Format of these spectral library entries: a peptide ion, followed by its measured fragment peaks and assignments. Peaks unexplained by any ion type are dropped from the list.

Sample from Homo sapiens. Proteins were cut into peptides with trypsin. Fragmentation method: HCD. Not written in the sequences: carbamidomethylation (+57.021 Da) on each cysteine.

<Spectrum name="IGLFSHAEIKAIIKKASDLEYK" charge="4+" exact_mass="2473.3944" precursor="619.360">
<mz_values>110.072 120.081 129.103 130.086 136.076 143.118 147.113 157.133 171.113 185.130 284.197 310.177 477.249 552.303 576.834 577.084 591.089 591.337 653.043 682.052 689.900 731.077 768.777 787.780 825.404 855.448 910.527 953.498 1081.580</mz_values>
<intensity_values>2 6 24 5 4 6 12 4 21 4 6 37 4 5 13 5 12 14 12 25 11 35 24 100 16 7 7 14 5</intensity_values>
<ann>"imm(H)" "imm(F)" "y1-H2O+" "y1-NH3+" "imm(Y)" "a2+" "y1+" "internal AI-CO" "b2+" "internal AI" "b3+" "y2+" "y8++" "y4+" "y20++++" "y20++++ isotope" "y21++++" "y21++++ isotope" "y17+++" "y18+++" "y12++" "y19+++" "y20+++" "y21+++" "y7+" "b8+" "y16++" "y8+" "y9+"</ann>
</Spectrum>
Estimated confidence: very strong, 99%